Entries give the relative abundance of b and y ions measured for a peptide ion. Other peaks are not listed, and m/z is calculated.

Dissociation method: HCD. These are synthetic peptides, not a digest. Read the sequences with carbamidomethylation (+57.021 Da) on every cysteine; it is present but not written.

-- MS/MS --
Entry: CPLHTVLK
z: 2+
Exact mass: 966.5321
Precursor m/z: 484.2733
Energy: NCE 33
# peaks
147.113 ... 999 "y1"
260.197 ... 522 "y2"
597.372 ... 487 "y5"
371.175 ... 394 "b3"
404.258 ... 385 "y7^2+"
708.350 ... 298 "b6"
710.456 ... 278 "y6"
460.313 ... 271 "y4"
609.281 ... 196 "b5"
807.509 ... 196 "y7"
305.144 ... 162 "b5^2+"
508.234 ... 115 "b4"
821.434 ... 107 "b7"
354.679 ... 79 "b6^2+"
258.091 ... 78 "b2"

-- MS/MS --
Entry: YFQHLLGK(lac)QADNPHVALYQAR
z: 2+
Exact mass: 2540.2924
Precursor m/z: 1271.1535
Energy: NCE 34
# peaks
1168.622 ... 999 "y10"
1054.579 ... 929 "y9"
721.399 ... 843 "y6"
1739.882 ... 731 "y15"
689.341 ... 692 "b5"
576.257 ... 651 "b4"
802.425 ... 446 "b6"
1354.686 ... 410 "y12"
1852.966 ... 384 "y16"
1482.745 ... 341 "y13"
537.278 ... 270 "y4"
1283.649 ... 258 "y11"
175.119 ... 231 "y1"
439.198 ... 226 "b3"
650.362 ... 222 "y5"
1059.562 ... 219 "b8"
820.468 ... 185 "y7"
1966.051 ... 170 "y17"
374.215 ... 144 "y3"
859.446 ... 139 "b7"
1487.728 ... 119 "b12"
311.139 ... 118 "b2"
1682.861 ... 113 "y14"
1052.058 ... 101 "y18^2+"
246.156 ... 98 "y2"
1187.621 ... 97 "b9"
1373.685 ... 89 "b11"
1721.839 ... 83 "b14"

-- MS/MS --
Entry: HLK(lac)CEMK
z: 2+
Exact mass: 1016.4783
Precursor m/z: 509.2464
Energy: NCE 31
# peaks
147.113 ... 999 "y1"
251.150 ... 627 "b2"
278.153 ... 502 "y2"
451.266 ... 145 "b3"
871.380 ... 14 "b6"

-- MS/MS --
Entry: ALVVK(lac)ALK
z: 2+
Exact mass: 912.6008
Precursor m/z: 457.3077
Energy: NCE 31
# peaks
729.487 ... 999 "y6"
185.128 ... 870 "b2"
630.419 ... 702 "y5"
147.113 ... 441 "y1"
531.350 ... 326 "y4"
331.234 ... 180 "y3"
284.197 ... 163 "b3"
260.197 ... 142 "y2"
365.247 ... 116 "y6^2+"
654.419 ... 67 "b6"
583.381 ... 50 "b5"
842.571 ... 38 "y7"
383.265 ... 21 "b4"
315.713 ... 9 "y5^2+"
767.503 ... 6 "b7"
421.789 ... 5 "y7^2+"

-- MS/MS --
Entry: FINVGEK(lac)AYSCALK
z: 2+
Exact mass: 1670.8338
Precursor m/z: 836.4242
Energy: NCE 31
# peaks
375.203 ... 999 "b3"
261.160 ... 591 "b2"
147.113 ... 312 "y1"
260.197 ... 150 "y2"
1198.577 ... 124 "y10"
331.234 ... 94 "y3"
591.295 ... 92 "b10^2+"
531.293 ... 88 "b5"
474.271 ... 73 "b4"
1412.651 ... 30 "b12"
1094.552 ... 24 "b9"
706.829 ... 19 "b12^2+"
931.488 ... 11 "b8"
660.335 ... 10 "b6"
706.348 ... 9 "y12^2+"
1181.584 ... 9 "b10"
1411.689 ... 5 "y12"